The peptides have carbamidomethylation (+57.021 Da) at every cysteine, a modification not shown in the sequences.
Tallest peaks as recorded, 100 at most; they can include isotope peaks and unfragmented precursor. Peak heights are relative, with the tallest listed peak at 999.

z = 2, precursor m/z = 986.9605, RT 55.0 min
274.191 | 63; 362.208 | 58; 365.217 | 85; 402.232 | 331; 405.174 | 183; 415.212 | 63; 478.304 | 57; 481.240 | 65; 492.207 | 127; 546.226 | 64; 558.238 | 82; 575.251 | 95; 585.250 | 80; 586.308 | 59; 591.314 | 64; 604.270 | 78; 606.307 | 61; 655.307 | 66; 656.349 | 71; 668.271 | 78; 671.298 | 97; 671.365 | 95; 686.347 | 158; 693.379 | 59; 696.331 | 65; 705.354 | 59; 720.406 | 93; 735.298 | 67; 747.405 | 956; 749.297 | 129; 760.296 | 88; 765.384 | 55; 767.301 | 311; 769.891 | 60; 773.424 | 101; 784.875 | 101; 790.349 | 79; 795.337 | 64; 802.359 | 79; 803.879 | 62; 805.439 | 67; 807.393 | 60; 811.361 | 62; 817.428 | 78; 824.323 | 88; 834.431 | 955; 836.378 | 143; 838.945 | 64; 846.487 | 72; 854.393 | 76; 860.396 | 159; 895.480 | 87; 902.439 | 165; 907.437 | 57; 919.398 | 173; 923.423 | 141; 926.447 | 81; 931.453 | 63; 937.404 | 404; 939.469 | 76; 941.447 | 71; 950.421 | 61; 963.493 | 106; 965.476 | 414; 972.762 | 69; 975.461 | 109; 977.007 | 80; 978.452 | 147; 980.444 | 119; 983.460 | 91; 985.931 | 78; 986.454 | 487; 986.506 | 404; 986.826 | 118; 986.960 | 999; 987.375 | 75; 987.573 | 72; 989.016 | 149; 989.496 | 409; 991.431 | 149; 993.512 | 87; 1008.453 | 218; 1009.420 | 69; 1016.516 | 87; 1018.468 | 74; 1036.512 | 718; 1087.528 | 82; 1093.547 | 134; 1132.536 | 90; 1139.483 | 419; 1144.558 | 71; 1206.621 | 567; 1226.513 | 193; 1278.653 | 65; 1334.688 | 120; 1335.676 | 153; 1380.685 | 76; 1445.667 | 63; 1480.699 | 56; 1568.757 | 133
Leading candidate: GAFESM(+15.99)GAGLAMSPGDIAFK [high]
Molecular formula: C86H133N21O28S2
Theoretical neutral mass: 1971.9070 Da
Precursor mass error: -0.3 ppm
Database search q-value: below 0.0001
Stretches of unproven order: G1-E4, G7-A8, P14-D16, A18-K20
What each peak is: 365.22 (y3); 478.30 (y4); 747.41 (y7); 834.43 (y8); 965.48 (y9); 1036.51 (y10); 1206.62 (y12); 1334.69 (y14); 1568.76 (y16); 784.88 (y16++); 405.17 (b4); 492.21 (b5); 767.30 (b8); 824.32 (b9); 937.40 (b10); 1008.45 (b11); 1139.48 (b12); 1226.51 (b13); 749.30 (b8-H2O); 919.40 (b10-H2O); 980.44 (a11); 978.45 (p-NH3++); 986.96 (p++)

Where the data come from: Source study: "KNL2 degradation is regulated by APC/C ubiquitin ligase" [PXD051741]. The sample material stems from Arabidopsis thaliana. Sample details: extract: IgG bead affinity purification, in-gel tryptic digest. Digestion enzyme: trypsin. The data come from maXis.